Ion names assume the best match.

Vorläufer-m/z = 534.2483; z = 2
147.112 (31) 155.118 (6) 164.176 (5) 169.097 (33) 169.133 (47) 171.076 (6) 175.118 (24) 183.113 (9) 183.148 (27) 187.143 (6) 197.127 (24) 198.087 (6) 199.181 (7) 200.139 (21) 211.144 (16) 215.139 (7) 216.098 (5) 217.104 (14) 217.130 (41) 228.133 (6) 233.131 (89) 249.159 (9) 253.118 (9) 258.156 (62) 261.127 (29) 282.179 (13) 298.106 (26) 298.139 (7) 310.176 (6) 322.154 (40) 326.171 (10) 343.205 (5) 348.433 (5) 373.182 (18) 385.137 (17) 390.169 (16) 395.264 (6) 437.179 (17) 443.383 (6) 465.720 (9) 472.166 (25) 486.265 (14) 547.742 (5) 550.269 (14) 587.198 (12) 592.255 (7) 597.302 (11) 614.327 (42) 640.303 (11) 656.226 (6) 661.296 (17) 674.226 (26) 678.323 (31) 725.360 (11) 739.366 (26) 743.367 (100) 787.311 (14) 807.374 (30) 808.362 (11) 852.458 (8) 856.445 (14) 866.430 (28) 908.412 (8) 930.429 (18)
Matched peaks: {"175.118": "y(1) +R", "322.154": "y(2) +M[+15.9949]", "437.179": "y(3) +D", "550.269": "y(4) +L", "678.323": "y(5) +Q", "807.374": "y(6) +E", "261.127": "b(2) +M[+15.9949]L", "390.169": "b(3) +E", "258.156": "y(2)-CH4SO", "373.182": "y(3)-CH4SO", "486.265": "y(4)-CH4SO", "614.327": "y(5)-CH4SO", "661.296": "y(5)-NH3", "743.367": "y(6)-CH4SO", "856.445": "y(7)-CH4SO", "197.127": "b(2)-CH4SO", "326.171": "b(3)-CH4SO", "233.131": "a(2)"}
Interpretation: M[+15.9949]LEQLDM[+15.9949]R
Confidence in the match: 99%
Mods: oxidation on M1 and oxidation on M7; Elemental formula: C42H74N12O16S2; Theoretical neutral mass: 1066.4787 Da; Bonds covered: 6 of 7; Stretches of unproven order: M1-L2

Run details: This one is from Homo sapiens. The enzyme used for digestion was trypsin. Recorded on Q Exactive HF. Where isotope peaks gave a fragment's charge, it was converted to its singly charged m/z.